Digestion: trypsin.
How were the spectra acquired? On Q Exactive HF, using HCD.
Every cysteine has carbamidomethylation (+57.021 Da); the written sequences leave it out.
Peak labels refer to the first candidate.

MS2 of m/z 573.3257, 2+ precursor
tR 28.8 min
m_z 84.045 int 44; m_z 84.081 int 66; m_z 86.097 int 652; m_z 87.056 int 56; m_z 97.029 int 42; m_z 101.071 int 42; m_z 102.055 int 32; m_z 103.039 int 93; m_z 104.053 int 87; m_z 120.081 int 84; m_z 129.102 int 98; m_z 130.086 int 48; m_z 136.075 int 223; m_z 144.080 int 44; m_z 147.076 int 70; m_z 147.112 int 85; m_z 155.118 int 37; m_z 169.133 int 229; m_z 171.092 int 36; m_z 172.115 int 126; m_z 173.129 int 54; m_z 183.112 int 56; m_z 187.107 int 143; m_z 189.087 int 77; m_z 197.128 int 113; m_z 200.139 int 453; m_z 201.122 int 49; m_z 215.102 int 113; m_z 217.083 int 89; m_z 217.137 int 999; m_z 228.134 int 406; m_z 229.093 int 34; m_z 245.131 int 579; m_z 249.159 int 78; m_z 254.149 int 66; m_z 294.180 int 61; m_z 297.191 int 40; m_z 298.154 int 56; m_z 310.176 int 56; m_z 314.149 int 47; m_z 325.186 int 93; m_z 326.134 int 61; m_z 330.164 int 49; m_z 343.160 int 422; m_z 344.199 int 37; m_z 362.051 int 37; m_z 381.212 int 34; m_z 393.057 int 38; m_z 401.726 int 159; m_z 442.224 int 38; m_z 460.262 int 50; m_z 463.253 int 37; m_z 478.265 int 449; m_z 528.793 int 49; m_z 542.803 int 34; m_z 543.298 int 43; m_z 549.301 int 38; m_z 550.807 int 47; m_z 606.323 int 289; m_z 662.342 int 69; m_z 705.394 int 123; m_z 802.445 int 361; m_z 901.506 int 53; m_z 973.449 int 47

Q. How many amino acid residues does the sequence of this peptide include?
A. Length: 11 residues.

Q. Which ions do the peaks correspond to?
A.
imm. K-NH3	84.081
imm. L/I	86.097
imm. M	104.053
imm. F	120.081
y1-H2O	129.102
y1-NH3	130.086
y1	147.112
internal-VP-CO	169.133
internal-VP	197.128
a2	217.137
internal-VGA	228.134
b2	245.131
internal-PVG	254.149
y2	294.180
internal-PVGA	325.186
b3	344.199
y3	381.212
y8++	401.726
y4	478.265
y5	549.301
y6	606.323
y7	705.394
y8	802.445
y9	901.506

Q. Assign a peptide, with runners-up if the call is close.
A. MIVPVGAPSFK
Assignment confidence: near certain

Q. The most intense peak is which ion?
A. The peak at m/z 217.137 belongs to a2, i.e. the first 2 residues (MI), charge 1+, minus CO.

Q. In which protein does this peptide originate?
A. Enolase (ENO, Q8IJN7), residues 177 to 187.